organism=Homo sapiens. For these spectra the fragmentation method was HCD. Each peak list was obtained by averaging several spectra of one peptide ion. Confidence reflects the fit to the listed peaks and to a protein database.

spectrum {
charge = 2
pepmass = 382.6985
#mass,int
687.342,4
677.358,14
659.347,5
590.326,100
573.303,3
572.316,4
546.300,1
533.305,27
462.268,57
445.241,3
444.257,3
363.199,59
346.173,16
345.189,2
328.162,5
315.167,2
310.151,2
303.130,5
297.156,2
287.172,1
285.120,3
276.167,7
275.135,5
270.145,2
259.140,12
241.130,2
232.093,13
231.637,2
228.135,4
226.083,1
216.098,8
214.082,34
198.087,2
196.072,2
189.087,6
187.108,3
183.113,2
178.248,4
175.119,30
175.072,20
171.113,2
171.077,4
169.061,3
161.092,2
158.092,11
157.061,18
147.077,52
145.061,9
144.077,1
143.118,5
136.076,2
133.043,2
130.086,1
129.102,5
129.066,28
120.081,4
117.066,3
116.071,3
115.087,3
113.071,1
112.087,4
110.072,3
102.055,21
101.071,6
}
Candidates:
* SSGAVSTR 99%
PTMs: none | Molecular formula: C29H53N11O13 | Theoretical neutral mass: 763.3824 Da | Bonds covered: 7 of 7
Annotation: y6+ (590.326), y3+ (363.199), y4+ (462.268), a2+ (147.077), b3-H2O+ (214.082), y1+ (175.119), internal GA (129.066), y5+ (533.305), b2+ (175.072), b2-H2O+ (157.061), y3-NH3+ (346.173), y7+ (677.358), b3+ (232.093), y2-NH3+ (259.140), y1-NH3+ (158.092), internal SG (145.061), internal SGA (216.098), y2+ (276.167), internal GA-CO (101.071), internal ST (189.087), b4+ (303.130), a4+ (275.135), internal AV-CO (143.118), y7-H2O+ (659.347), internal ST-H2O (171.077), internal GAV (228.135), y6-H2O+ (572.316), R-NH3 immonium (112.087), y4-NH3+ (445.241), y6-NH3+ (573.303), y4-H2O+ (444.257), internal SG-CO (117.066), b4-H2O+ (285.120), internal VS (187.108), internal SGAV (315.167), internal SGA-H2O (198.087), internal AV (171.113), internal ST-CO (161.092), y4++ (231.637), y3-H2O+ (345.189)